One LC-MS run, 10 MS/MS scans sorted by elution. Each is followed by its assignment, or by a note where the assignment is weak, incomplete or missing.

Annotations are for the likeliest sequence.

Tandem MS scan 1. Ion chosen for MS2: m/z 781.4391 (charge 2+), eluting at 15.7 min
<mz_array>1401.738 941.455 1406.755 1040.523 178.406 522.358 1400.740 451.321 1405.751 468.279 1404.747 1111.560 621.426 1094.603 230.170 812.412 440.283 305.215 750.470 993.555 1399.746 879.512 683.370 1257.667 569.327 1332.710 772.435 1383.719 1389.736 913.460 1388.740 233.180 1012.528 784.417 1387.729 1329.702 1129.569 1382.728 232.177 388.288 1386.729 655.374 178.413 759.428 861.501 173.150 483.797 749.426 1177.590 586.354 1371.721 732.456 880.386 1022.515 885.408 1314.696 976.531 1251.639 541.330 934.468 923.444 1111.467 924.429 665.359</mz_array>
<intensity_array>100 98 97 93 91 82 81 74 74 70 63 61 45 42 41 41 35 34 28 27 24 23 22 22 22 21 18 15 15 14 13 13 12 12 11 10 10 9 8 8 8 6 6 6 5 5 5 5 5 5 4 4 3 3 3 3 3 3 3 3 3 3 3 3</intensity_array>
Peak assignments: 305.215: whole tag, 440.283: a(1), 451.321: y(1), 468.279: b(1), 522.358: y(2), 541.330: a(2), 569.327: b(2), 621.426: y(3), 655.374: a(3), 665.359: b(3)-H2O, 683.370: b(3), 732.456: y(4)-H2O, 750.470: y(4), 772.435: p-H2O^2, 784.417: a(4), 812.412: b(4), 861.501: y(5)-H2O, 879.512: y(5), 913.460: a(5), 923.444: b(5)-H2O, 924.429: b(5)-NH3, 941.455: b(5), 976.531: y(6)-NH3, 993.555: y(6), 1012.528: a(6), 1022.515: b(6)-H2O, 1040.523: b(6), 1094.603: y(7), 1111.560: b(7)
Best candidate: [TMTpro]-YTNEEVAK[TMTpro] (prob. 0.99)
Bond coverage: 7 of 7; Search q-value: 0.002; Protein: Matrin-3 (MATR3, P43243); Protein's organism: Homo sapiens; Peptide ends: one end was not made by the enzyme

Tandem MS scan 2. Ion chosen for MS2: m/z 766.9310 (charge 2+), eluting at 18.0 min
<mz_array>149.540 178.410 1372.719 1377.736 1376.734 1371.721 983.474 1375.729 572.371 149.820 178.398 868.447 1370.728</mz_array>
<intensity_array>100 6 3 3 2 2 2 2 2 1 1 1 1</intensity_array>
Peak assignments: 868.447: b(6), 983.474: b(7)
Best candidate: [TMTpro]-AIAGNDDVK[TMTpro] and a sodium ion in place of a proton (+21.982 Da), position not fixed by the fragments (prob. 0.40)

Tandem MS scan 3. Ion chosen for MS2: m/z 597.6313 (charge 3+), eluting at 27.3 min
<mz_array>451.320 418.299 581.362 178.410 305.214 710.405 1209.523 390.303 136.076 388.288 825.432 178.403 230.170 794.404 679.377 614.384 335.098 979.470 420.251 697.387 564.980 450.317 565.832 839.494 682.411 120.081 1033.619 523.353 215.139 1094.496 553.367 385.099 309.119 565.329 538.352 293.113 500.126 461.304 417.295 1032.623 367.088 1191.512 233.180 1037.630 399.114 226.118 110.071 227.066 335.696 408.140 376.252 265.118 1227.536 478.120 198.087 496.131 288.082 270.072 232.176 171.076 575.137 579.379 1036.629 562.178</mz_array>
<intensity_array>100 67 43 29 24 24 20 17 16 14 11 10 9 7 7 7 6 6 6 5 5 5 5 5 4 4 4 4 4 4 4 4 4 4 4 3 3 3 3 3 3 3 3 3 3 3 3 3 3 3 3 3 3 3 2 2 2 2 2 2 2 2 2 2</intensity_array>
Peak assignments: 136.076: immonium Y, 265.118: int(YE-CO), 270.072: int(DGD[Dehydrated]), 293.113: int(YE), 305.214: whole tag, 385.099: int(DGD[Dehydrated]D), 390.303: a(1), 399.114: int(EDGD[Dehydrated]), 408.140: int(YED), 418.299: b(1), 451.320: y(1), 553.367: a(2), 565.329: y(2)-NH3, 581.362: b(2), 679.377: y(3)-H2O, 682.411: a(3), 697.387: y(3), 710.405: b(3), 794.404: y(4)-H2O, 825.432: b(4), 979.470: b(6), 1094.496: b(7), 1191.512: b(8)-H2O, 1209.523: b(8)
Best candidate: [TMTpro]-IYEDGD[Dehydrated]DDMK[TMTpro] (prob. 0.55); or [TMTpro]-IYEDGDD[Dehydrated]DMK[TMTpro] (prob. 0.30)
Protein: Calcyclin-binding protein (CACYBP, Q9HB71); Protein's organism: Homo sapiens

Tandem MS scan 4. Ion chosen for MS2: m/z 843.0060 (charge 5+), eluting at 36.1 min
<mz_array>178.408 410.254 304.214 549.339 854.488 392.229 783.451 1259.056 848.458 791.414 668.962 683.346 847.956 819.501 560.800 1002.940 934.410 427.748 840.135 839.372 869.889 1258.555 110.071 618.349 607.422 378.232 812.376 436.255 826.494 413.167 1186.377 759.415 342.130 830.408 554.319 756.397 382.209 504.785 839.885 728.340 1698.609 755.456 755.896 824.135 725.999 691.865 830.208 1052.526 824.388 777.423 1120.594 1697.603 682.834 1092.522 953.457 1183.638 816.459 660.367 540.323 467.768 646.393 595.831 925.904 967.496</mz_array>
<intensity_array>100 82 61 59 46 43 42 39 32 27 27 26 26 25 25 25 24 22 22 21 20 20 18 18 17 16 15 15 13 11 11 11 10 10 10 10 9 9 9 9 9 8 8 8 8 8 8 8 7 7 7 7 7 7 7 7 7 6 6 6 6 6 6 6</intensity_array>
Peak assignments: 110.071: immonium H, 304.214: y(2)^2, 342.130: int(PED), 382.209: int(PGVQ), 392.229: b(4)^2, 410.254: y(4)^2, 413.167: int(PEDA), 427.748: b(5)^2, 436.255: b(1), 467.768: y(5)^2, 504.785: b(7)^2, 549.339: b(2), 554.319: b(8)^2, 560.800: y(7)^2, 607.422: y(2), 618.349: b(9)^2, 646.393: b(3), 668.962: y(15)^3, 682.834: y(9)^2, 691.865: b(10)^2, 755.456: a(4), 755.896: b(11)^2, 756.397: b(11)^2 iso1, 783.451: b(4), 791.414: b(12)^2, 812.376: y(12)^2, 819.501: y(4), 826.494: a(5), 839.372: y(20)^3, 847.956: b(13)^2, 848.458: b(13)^2 iso1, 854.488: b(5), 869.889: y(13)^2, 925.904: y(14)-NH3^2, 934.410: y(14)^2, 1002.940: y(15)^2, 1120.594: y(7), 1258.555: y(20)^2, 1259.056: y(20)^2 iso1
Best candidate: [TMTpro]-MLPHAPGVQM[Oxidation]QAIPEDAVHEDSGDEDGEDPDK[TMTpro]R with an M+1 precursor (prob. 0.99)
Bond coverage: 21 of 32; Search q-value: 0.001; Protein: Histone deacetylase 2 (HDAC2, Q92769); Protein's organism: Homo sapiens

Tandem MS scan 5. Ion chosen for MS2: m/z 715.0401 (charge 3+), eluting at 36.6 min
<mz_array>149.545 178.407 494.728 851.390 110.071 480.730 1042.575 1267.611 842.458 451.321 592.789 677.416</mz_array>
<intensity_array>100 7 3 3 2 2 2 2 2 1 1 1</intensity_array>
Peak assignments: 110.071: immonium H, 451.321: y(1), 494.728: b(6)^2, 592.789: b(8)-H2O^2, 842.458: y(4), 851.390: b(5), 1042.575: y(6)
Best candidate: [TMTpro]-DC[Carbamidomethyl]P[Oxidation]TGHLTVDEFK[TMTpro] (prob. 0.35)

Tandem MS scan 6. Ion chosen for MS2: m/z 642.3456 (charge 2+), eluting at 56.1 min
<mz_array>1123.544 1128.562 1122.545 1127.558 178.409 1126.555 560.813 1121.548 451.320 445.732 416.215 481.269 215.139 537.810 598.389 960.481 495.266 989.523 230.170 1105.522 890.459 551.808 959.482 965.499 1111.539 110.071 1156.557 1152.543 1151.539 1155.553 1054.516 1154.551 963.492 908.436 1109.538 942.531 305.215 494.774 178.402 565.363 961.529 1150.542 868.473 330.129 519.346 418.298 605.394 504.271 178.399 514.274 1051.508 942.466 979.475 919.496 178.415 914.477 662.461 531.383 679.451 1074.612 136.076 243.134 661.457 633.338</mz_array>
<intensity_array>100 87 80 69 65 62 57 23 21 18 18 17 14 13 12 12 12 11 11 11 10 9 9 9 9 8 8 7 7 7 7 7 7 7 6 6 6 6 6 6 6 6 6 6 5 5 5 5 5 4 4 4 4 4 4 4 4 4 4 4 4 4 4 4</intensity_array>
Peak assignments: 136.076: immonium Y, 305.215: whole tag, 633.338: p-H2O^2, 890.459: b(5), 908.436: y(7), 961.529: a(6), 989.523: b(6)
Best candidate: [TMTpro]-ATVYEVIY plus a sodium ion in place of a proton (+21.982 Da), site not determined (prob. 0.30)

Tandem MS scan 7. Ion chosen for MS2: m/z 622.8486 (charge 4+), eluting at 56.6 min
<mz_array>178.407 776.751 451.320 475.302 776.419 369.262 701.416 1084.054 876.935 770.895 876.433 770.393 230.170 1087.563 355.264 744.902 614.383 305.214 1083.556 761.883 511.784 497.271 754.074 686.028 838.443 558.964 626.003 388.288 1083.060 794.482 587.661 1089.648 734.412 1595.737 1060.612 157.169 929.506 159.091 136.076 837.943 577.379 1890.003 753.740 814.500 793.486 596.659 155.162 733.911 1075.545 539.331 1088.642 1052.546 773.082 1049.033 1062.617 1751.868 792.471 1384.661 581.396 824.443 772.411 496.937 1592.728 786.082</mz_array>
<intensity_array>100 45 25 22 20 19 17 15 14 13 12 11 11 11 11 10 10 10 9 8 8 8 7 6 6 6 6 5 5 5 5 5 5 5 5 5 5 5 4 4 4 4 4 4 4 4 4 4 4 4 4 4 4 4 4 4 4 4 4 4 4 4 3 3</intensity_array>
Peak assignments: 136.076: immonium Y, 159.091: immonium W, 305.214: whole tag, 369.262: b(1)^2, 451.320: y(1), 475.302: b(3)^2, 539.331: b(4)^2, 614.383: y(2), 701.416: y(3), 744.902: b(7)^2, 761.883: y(9)-NH3^2, 770.393: y(9)^2, 770.895: y(9)^2 iso1, 814.500: y(4), 837.943: b(8)^2, 838.443: b(8)^2 iso1, 876.433: y(11)^2, 876.935: y(11)^2 iso1, 1751.868: y(11)
Best candidate: [TMTpro]-K[TMTpro]PDQPYEWLSYK[TMTpro] plus a sodium ion in place of a proton (+21.982 Da), site not determined (prob. 0.90)
Protein: Long-chain-fatty-acid--CoA ligase 1 (ACSL1, P33121); Protein's organism: Homo sapiens

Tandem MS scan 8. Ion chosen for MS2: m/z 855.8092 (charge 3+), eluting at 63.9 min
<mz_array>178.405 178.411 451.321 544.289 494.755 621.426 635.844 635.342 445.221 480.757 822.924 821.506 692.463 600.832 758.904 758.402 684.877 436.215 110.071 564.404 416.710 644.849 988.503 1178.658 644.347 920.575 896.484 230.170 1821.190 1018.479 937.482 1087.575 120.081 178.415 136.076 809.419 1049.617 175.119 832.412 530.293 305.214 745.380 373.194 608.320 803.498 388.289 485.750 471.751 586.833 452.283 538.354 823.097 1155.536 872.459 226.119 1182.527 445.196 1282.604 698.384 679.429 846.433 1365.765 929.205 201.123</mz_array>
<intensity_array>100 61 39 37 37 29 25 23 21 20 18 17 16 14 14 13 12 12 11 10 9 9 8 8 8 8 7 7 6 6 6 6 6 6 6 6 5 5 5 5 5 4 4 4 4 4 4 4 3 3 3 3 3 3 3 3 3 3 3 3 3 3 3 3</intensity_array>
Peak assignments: 110.071: immonium H, 201.123: int(LS), 305.214: whole tag, 373.194: b(4)^2, 416.710: b(5)^2, 436.215: b(6)-H2O^2, 445.196: int(SVEE), 445.221: b(6)^2, 451.321: y(1), 485.750: b(7)-H2O^2, 494.755: b(7)^2, 544.289: b(8)^2, 564.404: y(2), 600.832: b(9)^2, 608.320: b(3), 621.426: y(3), 635.342: b(10)-H2O^2, 635.844: b(10)-H2O^2 iso1, 644.347: b(10)^2, 644.849: b(10)^2 iso1, 684.877: b(11)-H2O^2, 692.463: y(4), 745.380: b(4), 758.402: b(12)^2, 758.904: b(12)^2 iso1, 803.498: y(5)-H2O, 821.506: y(5), 822.924: b(13)^2, 832.412: b(5), 872.459: b(14)^2, 920.575: y(6), 988.503: b(7), 1049.617: y(7), 1087.575: b(8), 1178.658: y(8)
Best candidate: [TMTpro]-ESSHSGVVLSVEEVEAGLK[TMTpro] with an M+1 precursor (prob. 0.99)
Bond coverage: 16 of 18; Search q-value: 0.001; Protein: Eukaryotic translation initiation factor 4E transporter (EIF4ENIF1, Q9NRA8); Protein's organism: Homo sapiens

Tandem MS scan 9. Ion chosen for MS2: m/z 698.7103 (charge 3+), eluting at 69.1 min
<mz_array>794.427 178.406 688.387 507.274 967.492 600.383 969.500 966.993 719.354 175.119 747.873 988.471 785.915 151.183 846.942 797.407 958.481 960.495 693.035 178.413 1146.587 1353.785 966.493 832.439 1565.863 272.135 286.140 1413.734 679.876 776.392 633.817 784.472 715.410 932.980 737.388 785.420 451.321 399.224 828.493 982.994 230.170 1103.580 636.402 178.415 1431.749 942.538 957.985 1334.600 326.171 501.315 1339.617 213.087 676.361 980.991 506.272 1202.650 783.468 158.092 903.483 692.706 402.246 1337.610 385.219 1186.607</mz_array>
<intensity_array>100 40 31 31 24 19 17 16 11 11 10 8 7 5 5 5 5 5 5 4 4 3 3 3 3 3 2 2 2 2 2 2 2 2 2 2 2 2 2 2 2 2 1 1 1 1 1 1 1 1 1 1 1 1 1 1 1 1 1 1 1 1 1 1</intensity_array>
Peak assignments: nothing assigned
Best candidate: unassigned

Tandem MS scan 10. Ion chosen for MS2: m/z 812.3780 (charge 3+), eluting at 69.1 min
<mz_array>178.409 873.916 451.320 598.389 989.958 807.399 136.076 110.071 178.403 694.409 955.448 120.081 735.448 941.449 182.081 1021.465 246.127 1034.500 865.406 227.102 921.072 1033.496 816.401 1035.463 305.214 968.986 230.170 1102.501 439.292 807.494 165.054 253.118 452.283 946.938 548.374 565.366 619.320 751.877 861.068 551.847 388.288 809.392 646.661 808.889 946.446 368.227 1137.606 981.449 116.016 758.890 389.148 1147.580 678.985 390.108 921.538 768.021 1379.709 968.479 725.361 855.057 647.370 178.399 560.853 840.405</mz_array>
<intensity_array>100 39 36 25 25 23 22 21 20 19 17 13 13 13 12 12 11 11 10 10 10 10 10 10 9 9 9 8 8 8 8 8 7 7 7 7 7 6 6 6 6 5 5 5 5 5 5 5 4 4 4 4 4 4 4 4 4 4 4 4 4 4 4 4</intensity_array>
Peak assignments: 110.071: immonium H, 120.081: immonium F, 136.076: immonium Y, 182.081: y(1), 253.118: y(2), 305.214: whole tag, 452.283: b(1), 565.366: b(2), 694.409: b(3), 758.890: b(10)^2, 807.399: b(11)-H2O^2, 807.494: b(4), 816.401: b(11)^2, 865.406: b(12)-NH3^2, 873.916: b(12)^2, 921.538: b(5), 946.446: b(13)-H2O^2, 946.938: b(13)-NH3^2, 955.448: b(13)^2, 1035.463: b(14)^2, 1137.606: b(7), 1379.709: b(9)
Best candidate: [TMTpro]-FLELNSEQNHDDYC[Carbamidomethyl]LAY (prob. 0.99)
Bond coverage: 14 of 16; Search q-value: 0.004; Protein: Disintegrin and metalloproteinase domain-containing protein 10 (ADAM10, O14672); Protein's organism: Homo sapiens; Peptide ends: one end was not made by the enzyme

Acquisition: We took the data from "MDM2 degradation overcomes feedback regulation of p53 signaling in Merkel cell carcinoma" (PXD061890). Sample organism: Homo sapiens. The proteins underwent trypsin digestion. Fragmentation by HCD; spectra measured on Orbitrap Fusion Lumos.